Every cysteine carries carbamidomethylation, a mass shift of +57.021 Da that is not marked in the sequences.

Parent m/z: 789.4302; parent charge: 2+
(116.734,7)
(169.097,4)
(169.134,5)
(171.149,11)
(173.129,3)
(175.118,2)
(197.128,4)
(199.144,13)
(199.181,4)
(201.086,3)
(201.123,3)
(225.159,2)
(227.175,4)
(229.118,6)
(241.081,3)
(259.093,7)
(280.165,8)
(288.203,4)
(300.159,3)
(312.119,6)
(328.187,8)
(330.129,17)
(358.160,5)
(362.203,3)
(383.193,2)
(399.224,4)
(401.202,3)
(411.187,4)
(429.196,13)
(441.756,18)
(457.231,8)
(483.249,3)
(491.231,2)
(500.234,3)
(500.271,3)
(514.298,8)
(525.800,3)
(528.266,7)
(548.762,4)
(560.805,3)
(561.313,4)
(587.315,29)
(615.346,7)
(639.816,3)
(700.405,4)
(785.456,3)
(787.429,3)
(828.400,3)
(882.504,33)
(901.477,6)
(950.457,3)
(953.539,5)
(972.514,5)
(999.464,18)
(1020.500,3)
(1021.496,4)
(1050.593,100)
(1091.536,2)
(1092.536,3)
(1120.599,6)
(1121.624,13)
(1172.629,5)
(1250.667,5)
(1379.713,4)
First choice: VVEEAPAPGITPELR
Assignment confidence: 99%
Not ruled out: none in contention
Molecular formula: C70H116N18O23
Matched intensity: 66%
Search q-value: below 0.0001
Protein: Biotin carboxylase (accC, Q8X9B6)
Location: 239-253
Species: Escherichia coli
Observed mass: 1576.846 Da
Order not shown by the fragments: G9-I10, P12-E13
Peaks accounted for: 1050.593 y10, 882.504 y8, 441.756 y8^2+, 330.129 int EEA, 1121.624 y11, 199.144 b2, 429.196 int VEEA, 171.149 a2, 457.231 b4, 514.298 y4, 328.187 b3, 259.093 int EE, 615.346 y5, 528.266 b5, 229.118 int VE, 312.119 int EEA-H2O, 358.160 int VEE, 1250.667 y12, 953.539 y9, 288.203 y2, 1379.713 y13, 561.313 y11^2+, 169.097 int AP, 525.800 y10^2+, 785.456 y7, 201.123 int VE-CO, 201.086 int EA, 500.271 a5, 241.081 int EE-H2O, 175.118 y1
Probably mixed in: SQTVHFQGNPVTVANSIPQAGSK, 3+, precursor 789.74. Ions: 362.203 y4, 587.315 y6, 787.429 y8, 828.400 b7, 901.477 y9, 972.514 y10, 999.464 b9, 1172.629 y12

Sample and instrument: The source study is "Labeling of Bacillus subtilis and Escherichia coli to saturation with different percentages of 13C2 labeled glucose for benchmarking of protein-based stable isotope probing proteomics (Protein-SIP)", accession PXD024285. The study's record names Escherichia coli and Bacillus subtilis subsp. subtilis 6051-HGW. Sample conditions: strain: K12; material: cells; medium: M9 minimal medium with glucose; treatment: glucose-2-13C labeling; dose: 0% 13C2 glucose (natural abundance). Proteins were digested with trypsin. Acquisition details: instrument Q Exactive Plus, fragmentation HCD.